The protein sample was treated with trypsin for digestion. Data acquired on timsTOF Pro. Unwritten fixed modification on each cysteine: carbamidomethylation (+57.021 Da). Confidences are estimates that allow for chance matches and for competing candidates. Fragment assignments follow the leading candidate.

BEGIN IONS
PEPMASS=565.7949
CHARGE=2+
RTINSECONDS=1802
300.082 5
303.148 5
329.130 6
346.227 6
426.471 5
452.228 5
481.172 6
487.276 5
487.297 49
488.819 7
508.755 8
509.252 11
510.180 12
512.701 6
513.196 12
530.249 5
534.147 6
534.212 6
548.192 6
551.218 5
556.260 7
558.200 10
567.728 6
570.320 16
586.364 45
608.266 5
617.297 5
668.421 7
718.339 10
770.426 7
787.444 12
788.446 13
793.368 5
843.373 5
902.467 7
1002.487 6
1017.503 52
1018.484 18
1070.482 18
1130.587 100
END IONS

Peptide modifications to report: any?
Yes, it is modified: deamidation on N2.

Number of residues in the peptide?
11 residues long.

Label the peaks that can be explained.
[(487.297, "y5"), (586.364, "y6"), (787.444, "y8"), (902.467, "y9"), (1017.503, "y10"), (509.252, "y10++"), (843.373, "b9"), (770.426, "y8-NH3")]

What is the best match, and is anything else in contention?
IN[Deamidated]DNSVAAGIR (prob. 99%)

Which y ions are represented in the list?
y5, y6, y8, y9 and y10.

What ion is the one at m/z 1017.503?
What appears at m/z 1017.503 is y10, namely the last 10 residues (NDNSVAAGIR), charge 1+.

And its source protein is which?
Iron complex outermembrane recepter protein (SAMN05444388_105210, A0A1M5P2F0), residues 440 to 450.

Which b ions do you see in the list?
b9.